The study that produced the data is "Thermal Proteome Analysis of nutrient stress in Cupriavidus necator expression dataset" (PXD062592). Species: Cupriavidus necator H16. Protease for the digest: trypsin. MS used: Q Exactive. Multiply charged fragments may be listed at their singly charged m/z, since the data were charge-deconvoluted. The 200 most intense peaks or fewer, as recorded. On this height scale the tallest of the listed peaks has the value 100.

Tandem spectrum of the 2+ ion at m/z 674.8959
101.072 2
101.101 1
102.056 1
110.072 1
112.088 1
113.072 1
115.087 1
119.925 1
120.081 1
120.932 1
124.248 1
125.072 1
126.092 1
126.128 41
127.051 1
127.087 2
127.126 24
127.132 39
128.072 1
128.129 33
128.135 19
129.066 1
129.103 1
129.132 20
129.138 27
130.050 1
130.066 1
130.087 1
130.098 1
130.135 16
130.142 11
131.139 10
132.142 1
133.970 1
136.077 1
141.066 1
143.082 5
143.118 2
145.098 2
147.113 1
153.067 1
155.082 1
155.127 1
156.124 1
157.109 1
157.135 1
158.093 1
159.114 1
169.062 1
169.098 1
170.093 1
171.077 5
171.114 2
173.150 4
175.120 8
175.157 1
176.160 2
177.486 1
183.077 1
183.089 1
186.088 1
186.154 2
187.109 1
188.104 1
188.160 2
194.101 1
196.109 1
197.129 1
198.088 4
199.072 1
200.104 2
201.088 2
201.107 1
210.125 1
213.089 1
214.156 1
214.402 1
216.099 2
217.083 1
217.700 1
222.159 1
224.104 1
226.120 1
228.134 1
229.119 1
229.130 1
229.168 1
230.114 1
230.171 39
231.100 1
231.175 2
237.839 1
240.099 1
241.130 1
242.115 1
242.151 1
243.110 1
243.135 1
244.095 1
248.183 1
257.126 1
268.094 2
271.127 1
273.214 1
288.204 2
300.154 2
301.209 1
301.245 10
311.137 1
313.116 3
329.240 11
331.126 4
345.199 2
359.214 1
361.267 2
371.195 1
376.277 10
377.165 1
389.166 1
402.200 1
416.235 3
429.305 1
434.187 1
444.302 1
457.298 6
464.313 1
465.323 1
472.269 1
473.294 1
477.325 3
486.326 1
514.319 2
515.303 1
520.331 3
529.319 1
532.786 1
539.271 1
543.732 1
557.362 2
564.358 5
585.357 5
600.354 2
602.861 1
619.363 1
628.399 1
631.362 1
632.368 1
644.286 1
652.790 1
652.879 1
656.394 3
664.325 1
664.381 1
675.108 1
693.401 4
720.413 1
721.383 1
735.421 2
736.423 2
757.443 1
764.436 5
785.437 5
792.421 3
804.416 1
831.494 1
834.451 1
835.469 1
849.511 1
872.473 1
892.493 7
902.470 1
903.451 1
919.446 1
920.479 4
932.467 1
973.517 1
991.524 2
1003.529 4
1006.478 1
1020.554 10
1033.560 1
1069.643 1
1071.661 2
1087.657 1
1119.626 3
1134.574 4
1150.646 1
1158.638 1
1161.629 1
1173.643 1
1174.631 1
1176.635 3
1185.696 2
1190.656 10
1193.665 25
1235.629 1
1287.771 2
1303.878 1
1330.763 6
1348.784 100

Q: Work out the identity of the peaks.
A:
376.277,y1
477.325,y2
564.358,y3
693.401,y4
764.436,y5
835.469,y6
892.493,y7
1020.554,y8
329.240,b1
457.298,b2
514.319,b3
585.357,b4
656.394,b5
785.437,b6
872.473,b7
973.517,b8
1003.529,y8-NH3
301.245,a1
429.305,a2
486.326,a3
557.362,a4
628.399,a5
757.443,a6
1348.784,precursor
200.104,GAA internal
257.126,QGA internal
389.166,AEST internal
101.072,immonium Q
102.056,immonium E
230.171,tag ion
126.128,tag reporter
127.126,tag reporter
127.132,tag reporter
128.129,tag reporter
128.135,tag reporter
129.132,tag reporter
129.138,tag reporter
130.135,tag reporter
130.142,tag reporter
131.139,tag reporter
132.142,tag reporter M+1
201.107,GAA internal M+1
231.175,tag ion M+1

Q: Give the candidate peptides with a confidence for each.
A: [TMT6plex]-VQGAAESTK[TMT6plex]
Conf.: secure

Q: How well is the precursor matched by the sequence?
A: m/z calculated: 674.8955. Resulting error: +0.6 ppm.

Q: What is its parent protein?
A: Entericidin A/B family lipoprotein (H16_B0936, Q0K2P7), residues 36 to 44.

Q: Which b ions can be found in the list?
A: b1, b2, b3, b4, b5, b6, b7 and b8.

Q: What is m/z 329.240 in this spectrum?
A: The peak at m/z 329.240 comes from b1, that is, the first residue (V), charge 1+.